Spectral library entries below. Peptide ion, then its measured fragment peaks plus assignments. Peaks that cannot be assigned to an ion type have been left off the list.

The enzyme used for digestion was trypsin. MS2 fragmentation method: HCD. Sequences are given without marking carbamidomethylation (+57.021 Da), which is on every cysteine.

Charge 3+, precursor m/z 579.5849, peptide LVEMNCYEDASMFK
mz:120.081 int:14 F immonium
mz:129.103 int:14 y1-H2O
mz:130.087 int:9 y1-NH3
mz:133.043 int:16 C(cam) immonium
mz:136.076 int:100 Y immonium
mz:147.113 int:19 y1
mz:185.165 int:43 a2
mz:213.160 int:26 b2
mz:256.093 int:6 int(DAS-H2O)
mz:274.103 int:9 int(DAS)
mz:275.081 int:6 int(NC)
mz:294.181 int:37 y2
mz:342.203 int:24 b3
mz:357.121 int:8 int(EMN-H2O)
mz:375.132 int:6 int(EMN)
mz:425.223 int:11 y3
mz:473.247 int:7 b4
mz:512.256 int:18 y4
mz:583.292 int:20 y5
mz:587.287 int:8 b5
mz:698.319 int:38 y6
mz:747.316 int:9 b6
mz:809.349 int:14 y7-H2O
mz:827.361 int:41 y7
mz:990.422 int:12 y8
Match confidence: 0.99